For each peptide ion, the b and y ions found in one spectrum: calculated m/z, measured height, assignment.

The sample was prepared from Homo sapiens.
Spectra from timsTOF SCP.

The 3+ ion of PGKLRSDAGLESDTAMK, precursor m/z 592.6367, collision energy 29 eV
413.233	100	b(8)^2
450.238	67	y(4)
562.807	14	b(11)^2
690.825	71	y(13)^2
747.367	67	y(14)^2
754.421	16	b(7)
781.340	33	y(7)
825.458	31	b(8)
839.925	64	y(16)^2
882.479	55	b(9)

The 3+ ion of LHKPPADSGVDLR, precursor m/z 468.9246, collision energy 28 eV
238.653	29	b(4)^2
251.150	26	b(2)
280.164	32	y(5)^2
288.203	100	y(2)
322.698	36	b(6)^2
323.680	19	y(6)^2
379.245	18	b(3)
380.211	24	b(7)^2
403.230	36	y(3)
416.712	33	y(8)^2
465.238	28	y(9)^2
502.298	22	y(4)
513.764	34	y(10)^2
559.285	18	b(11)^2
559.320	31	y(5)
577.812	27	y(11)^2
644.388	20	b(6)
646.341	37	y(12)^2
646.352	54	y(6)
759.415	17	b(7)
761.379	48	y(7)
832.416	29	y(8)
846.447	24	b(8)
903.468	13	b(9)
929.469	28	y(9)
1026.521	13	y(10)

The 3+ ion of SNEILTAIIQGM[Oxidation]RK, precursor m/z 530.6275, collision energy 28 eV
331.125	31	b(3)
450.249	31	y(3)
466.771	4	y(8)^2
507.271	42	y(4)
517.295	66	y(9)^2
573.837	100	y(10)^2
630.379	36	y(11)^2
635.329	35	y(5)
694.900	9	y(12)^2
748.413	25	y(6)
751.922	52	y(13)^2
861.497	25	y(7)
932.535	42	y(8)
1033.582	25	y(9)

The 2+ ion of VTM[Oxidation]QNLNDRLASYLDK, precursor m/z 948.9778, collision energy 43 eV
262.140	84	y(2)
375.224	59	y(3)
538.287	100	y(4)
590.260	55	b(5)
625.319	68	y(5)
696.356	47	y(6)
809.440	34	y(7)
817.387	44	b(7)
932.414	35	b(8)
965.541	8	y(8)
1194.611	66	y(10)
1307.695	33	y(11)

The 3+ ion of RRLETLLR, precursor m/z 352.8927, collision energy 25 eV
278.172	28	b(4)^2
288.203	100	y(2)
328.696	32	b(5)^2
385.238	52	b(6)^2
401.287	92	y(3)
426.294	23	b(3)
441.780	31	b(7)^2
450.785	27	y(7)^2
502.335	25	y(4)
631.377	36	y(5)
656.384	30	b(5)
744.461	24	y(6)
769.468	18	b(6)
882.552	9	b(7)

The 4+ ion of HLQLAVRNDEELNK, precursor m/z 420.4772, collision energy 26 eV
251.150	29	b(2)
252.145	54	y(4)^2
261.156	35	y(2)
379.209	49	b(3)
466.775	30	b(8)^2
492.293	86	b(4)
503.282	51	y(4)
524.288	95	b(9)^2
558.786	100	y(9)^2
563.330	38	b(5)
588.810	60	b(10)^2
594.304	83	y(10)^2
632.325	39	y(5)

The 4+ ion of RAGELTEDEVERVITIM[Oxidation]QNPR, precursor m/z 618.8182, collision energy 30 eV
272.172	29	y(2)
331.158	74	y(5)^2
379.196	50	b(7)^2
386.215	80	y(3)
414.210	18	b(4)
438.224	66	y(7)^2
501.230	46	b(9)^2
514.273	71	y(4)
527.294	89	b(5)
550.765	26	b(10)^2
628.341	86	b(6)
661.309	76	y(5)
686.872	59	y(11)^2
693.336	54	b(12)^2
736.406	85	y(12)^2
742.871	59	b(13)^2
757.384	59	b(7)
774.393	25	y(6)
799.413	53	b(14)^2
800.927	47	y(13)^2
849.936	100	b(15)^2
858.441	43	y(14)^2
872.411	71	b(8)
875.440	48	y(7)
906.479	41	b(16)^2
922.962	64	y(15)^2
973.486	64	y(16)^2
988.524	57	y(8)

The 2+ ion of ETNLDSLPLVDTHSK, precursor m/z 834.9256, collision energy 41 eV
345.140	96	b(3)
371.204	35	y(3)
458.225	54	b(4)
472.251	31	y(4)
573.251	29	b(5)
587.278	39	y(5)
660.284	52	b(6)
686.347	68	y(6)
773.368	21	b(7)
799.431	16	y(7)
870.420	30	b(8)
896.484	100	y(8)
983.504	6	b(9)
1009.568	18	y(9)
1082.573	17	b(10)
1096.600	24	y(10)
1211.627	28	y(11)
1324.711	21	y(12)

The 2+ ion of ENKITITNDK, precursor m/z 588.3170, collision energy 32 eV
244.093	10	b(2)
262.140	11	y(2)
372.188	8	b(3)
376.183	14	y(3)
477.230	52	y(4)
485.272	24	b(4)
586.320	17	b(5)
590.314	17	y(5)
691.362	100	y(6)
699.404	6	b(6)
800.451	10	b(7)
804.446	44	y(7)
914.494	2	b(8)
932.541	12	y(8)
1029.521	5	b(9)
1046.584	6	y(9)

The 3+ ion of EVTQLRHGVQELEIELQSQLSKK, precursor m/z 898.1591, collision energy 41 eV
275.208	91	y(2)
362.240	51	y(3)
458.225	56	b(4)
475.324	54	y(4)
510.783	66	b(9)^2
530.803	79	y(9)^2
571.309	68	b(5)
574.812	45	b(10)^2
603.382	64	y(5)
639.333	66	b(11)^2
690.414	36	y(6)
695.875	45	b(12)^2
760.397	91	b(13)^2
772.930	73	y(13)^2
816.939	100	b(14)^2
818.473	46	y(7)
836.959	40	y(14)^2
864.469	49	b(7)
881.460	78	b(15)^2
915.004	49	y(16)^2
931.557	29	y(8)
938.002	48	b(16)^2
1002.031	67	b(17)^2
1020.559	7	b(9)
1060.600	71	y(9)
1061.584	41	y(18)^2
1209.635	59	b(21)^2

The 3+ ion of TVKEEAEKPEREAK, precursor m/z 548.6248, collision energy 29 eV
218.150	6	y(2)
347.193	4	y(3)
365.198	14	y(6)^2
429.246	13	y(7)^2
458.243	7	b(8)^2
458.261	7	b(4)
493.767	7	y(8)^2
503.294	9	y(4)
529.285	12	y(9)^2
571.290	5	b(10)^2
587.304	7	b(5)
593.807	19	y(10)^2
632.336	16	y(5)
649.341	11	b(11)^2
658.328	40	y(11)^2
658.341	18	b(6)
713.862	13	b(12)^2
722.376	100	y(12)^2
729.389	89	y(6)
749.381	7	b(13)^2
771.910	10	y(13)^2
787.383	16	b(7)
857.484	7	y(7)
915.478	11	b(8)
986.527	7	y(8)
1057.564	4	y(9)
1186.606	6	y(10)
1315.649	8	y(11)

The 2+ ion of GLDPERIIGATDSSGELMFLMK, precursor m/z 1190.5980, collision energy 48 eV
391.237	78	y(3)
538.306	54	y(4)
669.346	100	y(5)
782.430	40	y(6)
1142.558	33	y(10)

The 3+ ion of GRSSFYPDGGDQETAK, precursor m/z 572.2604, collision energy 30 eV
288.653	36	y(5)^2
319.198	31	y(3)
346.167	29	y(6)^2
374.677	2	y(7)^2
388.194	20	b(4)
448.240	26	y(4)
509.228	100	y(10)^2
535.262	79	b(5)
576.299	17	y(5)
590.759	27	y(11)^2
691.326	24	y(6)
698.326	92	b(6)
748.347	30	y(7)
805.369	27	y(8)
910.405	9	b(8)
920.396	44	y(9)
1017.448	15	y(10)